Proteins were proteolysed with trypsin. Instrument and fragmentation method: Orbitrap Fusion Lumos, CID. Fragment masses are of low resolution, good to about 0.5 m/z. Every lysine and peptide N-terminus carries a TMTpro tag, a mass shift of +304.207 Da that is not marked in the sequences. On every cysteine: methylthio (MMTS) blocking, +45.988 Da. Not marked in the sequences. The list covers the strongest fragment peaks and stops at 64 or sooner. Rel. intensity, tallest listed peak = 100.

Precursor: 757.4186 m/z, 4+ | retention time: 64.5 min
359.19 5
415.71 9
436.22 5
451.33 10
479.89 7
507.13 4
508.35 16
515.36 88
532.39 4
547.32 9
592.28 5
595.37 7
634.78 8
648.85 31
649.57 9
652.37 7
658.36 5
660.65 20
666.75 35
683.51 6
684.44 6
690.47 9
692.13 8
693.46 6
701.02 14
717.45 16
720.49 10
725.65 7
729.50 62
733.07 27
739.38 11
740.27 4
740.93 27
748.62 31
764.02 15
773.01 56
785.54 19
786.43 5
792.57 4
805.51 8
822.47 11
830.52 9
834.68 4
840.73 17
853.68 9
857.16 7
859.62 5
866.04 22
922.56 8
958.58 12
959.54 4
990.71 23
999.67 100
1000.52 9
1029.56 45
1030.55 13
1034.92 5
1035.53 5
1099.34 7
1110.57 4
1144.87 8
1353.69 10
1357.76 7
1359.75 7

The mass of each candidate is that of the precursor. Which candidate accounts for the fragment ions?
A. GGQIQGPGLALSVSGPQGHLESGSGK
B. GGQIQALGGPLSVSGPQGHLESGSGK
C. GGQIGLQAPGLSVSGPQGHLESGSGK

The answer is C.

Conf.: 0.99
Peak labels: 451.33 is y1; 508.35 is y2; 595.37 is y3; 652.37 is y4; 739.38 is y5; 701.02 is y11++; 729.50 is y12++; 773.01 is y13++; 822.47 is y14++; 866.04 is y15++; 922.56 is y16++; 999.67 is y18++; 666.75 is y18+++; 1035.53 is y19++; 690.47 is y19+++; 1099.34 is y20++; 547.32 is b3; 717.45 is b5; 830.52 is b6; 958.58 is b7; 1029.56 is b8; 648.85 is b11++; 785.54 is b14++; 1144.87 is b21++; 764.02 is y13-H2O++; 990.71 is y18-H2O++; 853.68 is b16-H2O++; 515.36 is b8++ or y13+++; 733.07 is b13-H2O++ or y20+++; 740.27 is y5 M+1; 959.54 is b7 M+1; 1030.55 is b8 M+1